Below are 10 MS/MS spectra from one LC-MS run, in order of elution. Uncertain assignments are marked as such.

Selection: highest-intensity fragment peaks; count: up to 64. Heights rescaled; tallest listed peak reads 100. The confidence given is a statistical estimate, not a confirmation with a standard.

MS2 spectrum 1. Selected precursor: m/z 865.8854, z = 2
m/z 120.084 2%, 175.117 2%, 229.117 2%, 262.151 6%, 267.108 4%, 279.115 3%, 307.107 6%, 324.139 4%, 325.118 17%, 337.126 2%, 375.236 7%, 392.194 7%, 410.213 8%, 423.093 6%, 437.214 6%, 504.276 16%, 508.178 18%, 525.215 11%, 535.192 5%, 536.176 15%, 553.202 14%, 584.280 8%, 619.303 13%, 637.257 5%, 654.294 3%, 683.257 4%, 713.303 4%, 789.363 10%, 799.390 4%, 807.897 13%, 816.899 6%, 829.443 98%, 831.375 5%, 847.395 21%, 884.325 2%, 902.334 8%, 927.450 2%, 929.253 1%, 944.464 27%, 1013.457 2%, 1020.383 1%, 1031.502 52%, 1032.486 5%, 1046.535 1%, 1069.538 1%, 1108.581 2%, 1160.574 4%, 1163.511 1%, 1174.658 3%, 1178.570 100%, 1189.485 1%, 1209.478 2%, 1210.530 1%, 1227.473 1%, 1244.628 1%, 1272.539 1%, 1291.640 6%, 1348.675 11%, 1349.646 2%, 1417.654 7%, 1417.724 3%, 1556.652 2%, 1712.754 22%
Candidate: QS[Phospho]SGIFSDPLDELSR, fair or QSS[Phospho]GIFSDPLDELSR, speculative
Too few site-determining ions to place the modification firmly.
Annotated peaks (best match): 175.117 is y1, 229.117 is internal-LD, 262.151 is y2, 375.236 is y3, 423.093 is b4-NH3, 504.276 is y4, 535.192 is b5-H2O, 536.176 is b5-NH3, 553.202 is b5, 619.303 is y5, 816.899 is p-H3PO4++, 829.443 is y7, 884.325 is b8-H2O, 902.334 is b8, 927.450 is y8-NH3, 944.464 is y8, 1031.502 is y9, 1160.574 is y10-H2O, 1178.570 is y10, 1209.478 is b11-H2O, 1291.640 is y11, 1348.675 is y12, 1556.652 is b14

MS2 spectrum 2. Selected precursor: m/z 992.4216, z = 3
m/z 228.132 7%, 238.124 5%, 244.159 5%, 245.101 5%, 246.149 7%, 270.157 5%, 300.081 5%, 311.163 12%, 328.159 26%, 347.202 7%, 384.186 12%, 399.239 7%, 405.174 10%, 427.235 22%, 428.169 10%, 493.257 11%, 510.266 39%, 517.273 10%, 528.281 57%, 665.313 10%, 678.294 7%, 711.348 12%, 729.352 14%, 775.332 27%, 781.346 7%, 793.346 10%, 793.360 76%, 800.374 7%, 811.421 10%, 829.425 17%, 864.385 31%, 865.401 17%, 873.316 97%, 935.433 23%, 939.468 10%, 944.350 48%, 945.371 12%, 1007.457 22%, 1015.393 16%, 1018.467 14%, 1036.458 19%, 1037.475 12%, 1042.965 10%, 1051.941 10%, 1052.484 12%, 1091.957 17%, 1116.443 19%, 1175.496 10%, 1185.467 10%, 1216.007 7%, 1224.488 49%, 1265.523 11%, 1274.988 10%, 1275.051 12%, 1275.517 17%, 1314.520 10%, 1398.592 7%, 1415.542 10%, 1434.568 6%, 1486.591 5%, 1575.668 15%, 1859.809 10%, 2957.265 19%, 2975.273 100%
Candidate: AQQVTPGFGAGGNAQDDSSATAAPDS[Phospho]M[Oxidation]TAR, good
Formula: C116H184N37O51PS
Annotated peaks: 228.132 is internal-QV, 328.159 is b3, 347.202 is y3, 427.235 is b4, 510.266 is b5-H2O, 528.281 is b5, 665.313 is b7-NH3, 678.294 is y6-H3PO4, 775.332 is y7-H3PO4, 811.421 is b8-H2O, 829.425 is b8, 873.316 is y7, 939.468 is b10-H2O, 944.350 is y8, 1015.393 is y9, 1018.467 is y10-H3PO4, 1116.443 is y10, 1175.496 is y25-H3PO4++, 1224.488 is y25++, 1859.809 is b20

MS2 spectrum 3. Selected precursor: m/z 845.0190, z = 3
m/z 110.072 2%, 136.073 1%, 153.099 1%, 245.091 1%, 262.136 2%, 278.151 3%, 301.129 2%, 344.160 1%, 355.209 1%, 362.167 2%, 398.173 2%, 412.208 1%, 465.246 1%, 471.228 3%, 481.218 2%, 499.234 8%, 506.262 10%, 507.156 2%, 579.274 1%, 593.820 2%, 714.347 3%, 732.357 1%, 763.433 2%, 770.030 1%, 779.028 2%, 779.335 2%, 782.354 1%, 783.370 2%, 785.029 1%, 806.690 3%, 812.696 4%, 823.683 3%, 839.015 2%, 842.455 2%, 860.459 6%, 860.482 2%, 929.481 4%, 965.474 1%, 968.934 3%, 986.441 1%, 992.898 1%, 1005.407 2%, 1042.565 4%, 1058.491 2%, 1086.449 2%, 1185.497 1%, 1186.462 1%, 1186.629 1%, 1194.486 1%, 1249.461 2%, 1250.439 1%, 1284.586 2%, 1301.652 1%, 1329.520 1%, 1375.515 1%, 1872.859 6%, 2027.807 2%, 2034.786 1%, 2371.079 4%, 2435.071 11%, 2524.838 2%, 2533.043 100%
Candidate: TPYHPM[Oxidation]M[Oxidation]DEDGSLS[Phospho]PTRPFDK, good
Formula: C105H158N27O40PS2
Annotated peaks: 110.072 is imm H, 136.073 is imm Y, 262.136 is y2, 344.160 is b3-H2O, 355.209 is internal-PTR, 362.167 is b3, 465.246 is y8-H3PO4++, 481.218 is b4-H2O, 499.234 is b4, 506.262 is y4, 507.156 is internal-PM[Oxidation]M[Oxidation]D, 593.820 is y11-H3PO4++, 823.683 is p-CH4SO+++, 839.015 is p-H2O+++, 842.455 is y7-H2O, 860.459 is y7, 929.481 is y8-H3PO4, 968.934 is y17-H3PO4++, 1005.407 is b17-H2O++, 1042.565 is y9-H3PO4, 1086.449 is y18++, 1186.629 is y11-H3PO4, 1249.461 is b10, 1284.586 is y11, 1301.652 is y12-H3PO4, 1375.515 is b12-H2O, 2027.807 is b17, 2034.786 is y17, 2533.043 is p

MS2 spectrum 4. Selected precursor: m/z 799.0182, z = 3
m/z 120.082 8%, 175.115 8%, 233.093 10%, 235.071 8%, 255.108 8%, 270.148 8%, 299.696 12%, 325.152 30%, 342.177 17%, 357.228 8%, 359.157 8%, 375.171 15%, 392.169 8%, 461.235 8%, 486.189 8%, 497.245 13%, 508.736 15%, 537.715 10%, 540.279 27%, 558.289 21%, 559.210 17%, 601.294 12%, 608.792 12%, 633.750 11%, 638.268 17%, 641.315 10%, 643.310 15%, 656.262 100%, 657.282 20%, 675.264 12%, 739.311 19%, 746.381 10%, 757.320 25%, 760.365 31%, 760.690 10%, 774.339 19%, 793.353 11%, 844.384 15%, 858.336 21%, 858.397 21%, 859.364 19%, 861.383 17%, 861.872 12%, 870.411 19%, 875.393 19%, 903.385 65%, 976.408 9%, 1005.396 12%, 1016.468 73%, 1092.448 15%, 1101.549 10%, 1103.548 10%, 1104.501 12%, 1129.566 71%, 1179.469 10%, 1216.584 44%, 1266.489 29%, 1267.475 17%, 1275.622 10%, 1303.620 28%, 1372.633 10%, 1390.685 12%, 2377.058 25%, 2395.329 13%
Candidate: MEEERVELLSSSM[Oxidation]TTPTSS[Phospho]GK, tentative or MEEERVELLSSSM[Oxidation]TTPTS[Phospho]SGK, speculative or MEEERVELLSSSM[Oxidation]TTPT[Phospho]SSGK, speculative
Too few site-determining ions to place the modification firmly.
Annotated peaks (best match): 233.093 is a2, 461.235 is y5-H3PO4, 508.736 is b8++, 537.715 is y10-H2O++, 558.289 is y6-H3PO4, 559.210 is y5, 608.792 is b10++, 633.750 is y12++, 641.315 is y13-H3PO4++, 643.310 is b11-H2O++, 656.262 is y6, 675.264 is b5, 739.311 is y7-H2O, 757.320 is y7, 774.339 is b6, 793.353 is p-NH3+++, 861.383 is b15-H2O++, 861.872 is b15-NH3++, 870.411 is b15++, 875.393 is a7, 903.385 is b7, 1005.396 is y9, 1016.468 is b8, 1092.448 is y10, 1129.566 is b9, 1179.469 is y11, 1216.584 is b10, 1266.489 is y12, 1275.622 is a11, 1303.620 is b11, 1372.633 is b12-H2O

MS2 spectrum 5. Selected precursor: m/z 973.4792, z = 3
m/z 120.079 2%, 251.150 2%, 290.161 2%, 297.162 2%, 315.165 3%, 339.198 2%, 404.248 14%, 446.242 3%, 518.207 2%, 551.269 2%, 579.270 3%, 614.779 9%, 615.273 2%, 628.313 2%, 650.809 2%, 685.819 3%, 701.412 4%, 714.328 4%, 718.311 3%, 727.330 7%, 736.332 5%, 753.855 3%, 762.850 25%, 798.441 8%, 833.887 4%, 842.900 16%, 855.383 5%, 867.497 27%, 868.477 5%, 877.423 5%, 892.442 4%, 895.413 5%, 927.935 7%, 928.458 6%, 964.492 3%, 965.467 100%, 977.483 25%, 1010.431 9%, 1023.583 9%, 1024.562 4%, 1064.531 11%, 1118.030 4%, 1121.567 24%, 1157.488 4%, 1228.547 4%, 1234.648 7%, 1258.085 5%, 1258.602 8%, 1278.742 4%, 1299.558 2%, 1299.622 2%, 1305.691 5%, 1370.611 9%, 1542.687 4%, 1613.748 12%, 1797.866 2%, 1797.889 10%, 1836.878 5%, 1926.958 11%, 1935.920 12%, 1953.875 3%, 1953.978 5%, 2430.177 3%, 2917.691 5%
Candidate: HVAEEETVDFAAATAAALGVPS[Phospho]PTVSLGK, firm
Formula: C125H201N32O46P
Annotated peaks: 120.079 is imm F, 290.161 is b3-H2O, 315.165 is internal-AAAT, 404.248 is y4, 579.270 is b10++, 614.779 is b11++, 685.819 is b13++, 701.412 is y7, 727.330 is b14-H2O++, 736.332 is b14++, 762.850 is b15-H2O++, 833.887 is b17-H2O++, 842.900 is b17++, 867.497 is y9-H3PO4, 895.413 is b8, 927.935 is b19++, 965.467 is y9, 977.483 is b20++, 1010.431 is b9, 1023.583 is y11-H3PO4, 1064.531 is y10, 1121.567 is y11, 1228.547 is b11, 1234.648 is y12, 1258.085 is b25++, 1278.742 is y14-H3PO4, 1305.691 is y13, 1370.611 is b13, 1542.687 is b15, 1613.748 is b16, 1797.866 is b18, 1836.878 is b19-H2O, 1935.920 is b20-H2O, 1953.978 is b20

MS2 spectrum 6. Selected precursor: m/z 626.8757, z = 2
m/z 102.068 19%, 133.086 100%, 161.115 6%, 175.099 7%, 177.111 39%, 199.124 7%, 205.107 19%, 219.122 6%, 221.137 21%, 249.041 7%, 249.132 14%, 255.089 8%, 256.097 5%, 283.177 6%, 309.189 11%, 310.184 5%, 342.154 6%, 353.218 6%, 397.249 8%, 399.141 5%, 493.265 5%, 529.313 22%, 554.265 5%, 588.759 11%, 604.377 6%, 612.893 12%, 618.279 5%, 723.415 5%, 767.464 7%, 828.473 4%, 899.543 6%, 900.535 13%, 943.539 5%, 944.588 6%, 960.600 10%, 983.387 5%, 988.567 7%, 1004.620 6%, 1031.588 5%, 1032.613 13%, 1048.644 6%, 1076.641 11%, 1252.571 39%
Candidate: no confident match

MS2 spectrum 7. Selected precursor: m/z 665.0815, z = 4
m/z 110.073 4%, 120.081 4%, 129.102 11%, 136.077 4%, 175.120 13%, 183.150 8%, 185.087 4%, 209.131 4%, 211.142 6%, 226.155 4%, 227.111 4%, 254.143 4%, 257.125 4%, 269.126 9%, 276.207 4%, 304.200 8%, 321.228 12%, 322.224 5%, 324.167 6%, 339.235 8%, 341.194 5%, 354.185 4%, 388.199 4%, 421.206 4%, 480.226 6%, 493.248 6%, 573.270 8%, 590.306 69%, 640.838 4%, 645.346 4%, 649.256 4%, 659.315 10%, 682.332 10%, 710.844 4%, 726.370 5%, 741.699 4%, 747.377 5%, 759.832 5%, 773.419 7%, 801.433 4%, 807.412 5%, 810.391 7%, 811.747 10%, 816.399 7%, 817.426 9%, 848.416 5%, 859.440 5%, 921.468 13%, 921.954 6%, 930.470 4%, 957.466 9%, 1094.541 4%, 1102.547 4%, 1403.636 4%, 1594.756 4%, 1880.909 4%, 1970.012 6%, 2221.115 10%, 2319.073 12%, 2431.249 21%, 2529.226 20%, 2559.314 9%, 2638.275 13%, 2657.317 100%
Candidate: KPLPSRYPSLGTGGGFRES[Phospho]PGGGFR, tentative or KPLPSRYPSLGT[Phospho]GGGFRESPGGGFR, speculative
Too few site-determining ions to place the modification firmly.
Annotated peaks (best match): 120.081 is imm F, 136.077 is imm Y, 175.120 is y1, 209.131 is b2-NH3, 226.155 is b2, 269.126 is internal-PGGG, 321.228 is b3-H2O, 339.235 is b3, 341.194 is internal-PSR, 493.248 is y5, 590.306 is y6, 682.332 is y14-H3PO4++, 710.844 is y15-H3PO4++, 759.832 is y15++, 1102.547 is b21-H2O++, 1880.909 is y19-H3PO4, 1970.012 is b19-H3PO4, 2221.115 is y22-H3PO4, 2319.073 is y22, 2431.249 is y24-H3PO4, 2529.226 is y24, 2657.317 is p

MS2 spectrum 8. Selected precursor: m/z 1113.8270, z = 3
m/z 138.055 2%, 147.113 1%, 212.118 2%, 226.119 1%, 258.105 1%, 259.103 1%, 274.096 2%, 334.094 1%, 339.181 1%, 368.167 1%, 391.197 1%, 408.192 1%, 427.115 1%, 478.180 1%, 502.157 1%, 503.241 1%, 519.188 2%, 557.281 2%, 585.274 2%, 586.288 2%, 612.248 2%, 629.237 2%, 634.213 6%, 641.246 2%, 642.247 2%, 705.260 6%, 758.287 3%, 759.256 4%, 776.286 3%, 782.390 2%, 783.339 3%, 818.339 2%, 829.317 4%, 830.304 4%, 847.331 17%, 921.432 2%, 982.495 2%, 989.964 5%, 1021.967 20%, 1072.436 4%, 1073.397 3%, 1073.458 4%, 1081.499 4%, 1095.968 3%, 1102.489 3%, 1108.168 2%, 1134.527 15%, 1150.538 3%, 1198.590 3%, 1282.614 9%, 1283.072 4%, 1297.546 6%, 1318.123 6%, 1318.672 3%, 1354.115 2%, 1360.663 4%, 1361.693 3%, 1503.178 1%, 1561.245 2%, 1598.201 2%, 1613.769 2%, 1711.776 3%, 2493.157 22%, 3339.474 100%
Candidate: AM[Oxidation]DGQDAAAPQPGAPPHPSS[Phospho]PLTQQAM[Oxidation]ELEGK, fair or AM[Oxidation]DGQDAAAPQPGAPPHPS[Phospho]SPLTQQAM[Oxidation]ELEGK, speculative
Too few site-determining ions to place the modification firmly.
Annotated peaks (best match): 147.113 is y1, 226.119 is internal-PQ, 502.157 is b5-NH3, 519.188 is b5, 557.281 is internal-PGAPPH, 634.213 is b6, 705.260 is b7, 758.287 is b8-H2O, 759.256 is b8-NH3, 776.286 is b8, 829.317 is b9-H2O, 830.304 is b9-NH3, 847.331 is b9, 921.432 is y8, 989.964 is y18-CH4SO++, 1021.967 is y18++, 1072.436 is b11, 1108.168 is p-NH3+++, 1134.527 is y21++, 1150.538 is y10, 1282.614 is y24++, 1297.546 is b14, 1318.123 is y25++, 1360.663 is y12, 1613.769 is y15-H3PO4, 1711.776 is y15, 2493.157 is y23, 3339.474 is p

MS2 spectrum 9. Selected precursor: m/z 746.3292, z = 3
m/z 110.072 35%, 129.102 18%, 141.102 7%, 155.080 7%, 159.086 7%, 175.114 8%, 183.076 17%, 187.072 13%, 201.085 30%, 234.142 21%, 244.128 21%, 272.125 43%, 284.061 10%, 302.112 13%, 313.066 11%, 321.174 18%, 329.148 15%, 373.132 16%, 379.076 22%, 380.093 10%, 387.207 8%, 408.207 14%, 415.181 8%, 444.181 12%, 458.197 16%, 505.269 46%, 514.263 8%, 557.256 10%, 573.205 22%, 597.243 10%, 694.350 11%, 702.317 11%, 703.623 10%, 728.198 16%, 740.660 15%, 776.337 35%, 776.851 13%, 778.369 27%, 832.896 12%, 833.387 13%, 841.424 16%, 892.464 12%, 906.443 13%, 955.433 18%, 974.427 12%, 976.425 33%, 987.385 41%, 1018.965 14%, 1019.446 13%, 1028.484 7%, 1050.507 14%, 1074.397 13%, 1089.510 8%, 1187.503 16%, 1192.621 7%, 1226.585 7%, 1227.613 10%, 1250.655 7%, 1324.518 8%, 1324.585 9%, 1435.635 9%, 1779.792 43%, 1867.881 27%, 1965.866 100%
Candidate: [Acetyl]-SAAGEDIVQHLSSNS[Phospho]NPSSSK, fair or [Acetyl]-SAAGEDIVQHLSS[Phospho]NSNPSSSK, speculative
Too few site-determining ions to place the modification firmly.
Annotated peaks (best match): 110.072 is imm H, 129.102 is y1-H2O, 183.076 is b2-H2O, 187.072 is internal-GE, 201.085 is b2, 234.142 is y2, 244.128 is a3, 272.125 is b3, 321.174 is y3, 329.148 is b4, 408.207 is y4, 458.197 is b5, 505.269 is y5, 573.205 is b6, 740.660 is p-NH3+++, 776.337 is y14++, 832.896 is y15++, 841.424 is y16-H3PO4++, 974.427 is y18-H2O++, 976.425 is y10-H3PO4, 987.385 is y9, 1018.965 is y19++, 1074.397 is y10, 1089.510 is y11-H3PO4, 1187.503 is y11, 1226.585 is y12-H3PO4, 1779.792 is y16, 1867.881 is y18-H3PO4, 1965.866 is y18

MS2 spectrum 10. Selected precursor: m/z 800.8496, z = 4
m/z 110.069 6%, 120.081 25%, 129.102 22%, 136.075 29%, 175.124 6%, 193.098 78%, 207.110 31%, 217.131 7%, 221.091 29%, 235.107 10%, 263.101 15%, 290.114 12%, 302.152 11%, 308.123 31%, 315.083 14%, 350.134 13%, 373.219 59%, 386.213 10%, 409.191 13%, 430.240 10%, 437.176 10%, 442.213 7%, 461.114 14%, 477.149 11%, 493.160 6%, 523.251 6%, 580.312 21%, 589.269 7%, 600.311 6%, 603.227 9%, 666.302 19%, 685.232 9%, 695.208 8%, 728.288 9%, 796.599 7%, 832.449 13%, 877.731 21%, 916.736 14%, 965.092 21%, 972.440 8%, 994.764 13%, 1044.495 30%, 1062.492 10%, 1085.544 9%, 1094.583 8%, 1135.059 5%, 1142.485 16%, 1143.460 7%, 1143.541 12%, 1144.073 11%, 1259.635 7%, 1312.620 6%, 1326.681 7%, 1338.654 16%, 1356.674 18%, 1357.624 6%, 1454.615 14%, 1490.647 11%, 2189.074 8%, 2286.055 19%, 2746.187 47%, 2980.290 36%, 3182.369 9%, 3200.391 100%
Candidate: GYSFDDDDPFGTGPFKPSKPSTETSS[Phospho]PTR, tentative or GYSFDDDDPFGTGPFKPSKPSTET[Phospho]SSPTR, speculative or GYSFDDDDPFGTGPFKPSKPSTETS[Phospho]SPTR, speculative
Too few site-determining ions to place the modification firmly.
Annotated peaks (best match): 120.081 is imm F, 136.075 is imm Y, 193.098 is a2, 221.091 is b2, 235.107 is internal-SF, 263.101 is internal-FD, 290.114 is b3-H2O, 302.152 is internal-PFG, 308.123 is b3, 350.134 is internal-SFD, 373.219 is y3, 437.176 is b4-H2O, 461.114 is internal-DDDD, 728.288 is y6, 796.599 is p-NH3++++, 877.731 is y24+++, 965.092 is y26+++, 1044.495 is y10-H3PO4, 1142.485 is y10, 1143.541 is y21++, 1259.635 is y12-H3PO4, 1356.674 is y13-H3PO4, 1357.624 is y12, 1454.615 is b27-NH3++, 1490.647 is y27++, 2286.055 is y21, 2746.187 is y25, 2980.290 is y27, 3200.391 is p

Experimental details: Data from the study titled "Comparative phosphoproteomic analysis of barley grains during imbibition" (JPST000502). Embryos from imbibed half-grains were extracted in 8 M urea, digested with Lys-C and trypsin, and SDB-XC desalted. Phosphopeptides were enriched by HAMMOC titania tips and analysed by LC-MS/MS on a TripleTOF 5600. Sample details: organism: Hordeum vulgare; strain: Golden Promise; material: embryo; extract: phosphopeptide enrichment (HAMMOC, titania). Digest: trypsin. The measurements were made on TripleTOF 5600.